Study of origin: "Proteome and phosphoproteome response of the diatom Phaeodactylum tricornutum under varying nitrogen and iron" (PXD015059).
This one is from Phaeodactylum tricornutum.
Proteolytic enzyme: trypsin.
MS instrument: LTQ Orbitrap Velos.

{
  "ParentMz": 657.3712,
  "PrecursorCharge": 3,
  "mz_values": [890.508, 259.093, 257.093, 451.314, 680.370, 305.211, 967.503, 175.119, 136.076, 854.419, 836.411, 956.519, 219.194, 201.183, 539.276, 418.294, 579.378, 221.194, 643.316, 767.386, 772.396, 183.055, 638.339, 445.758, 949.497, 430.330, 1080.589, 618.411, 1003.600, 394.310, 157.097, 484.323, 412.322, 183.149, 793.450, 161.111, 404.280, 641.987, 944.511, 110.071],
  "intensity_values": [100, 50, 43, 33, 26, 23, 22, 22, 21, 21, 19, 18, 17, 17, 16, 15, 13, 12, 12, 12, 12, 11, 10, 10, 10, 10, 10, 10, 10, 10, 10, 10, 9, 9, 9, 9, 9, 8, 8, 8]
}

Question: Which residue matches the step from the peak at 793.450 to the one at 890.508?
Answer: The match is proline (P): gap 97.058, residue mass 97.053.

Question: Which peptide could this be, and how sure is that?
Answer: {"(+304.21)-SM(+15.99)VESLLPLSTAFVR": "very strong"}

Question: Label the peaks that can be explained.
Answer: y1 175.12 | whole tag 305.21 | y8++ 445.76 | b2 539.28 | b3 638.34 | y6 680.37 | b4 767.39 | y7 793.45 | b5-H2O 836.41 | b5 854.42 | y8 890.51 | b6-H2O 949.50 | b6 967.50 | y9 1003.60 | b7 1080.59

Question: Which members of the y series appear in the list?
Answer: y1, y6, y7, y8 and y9.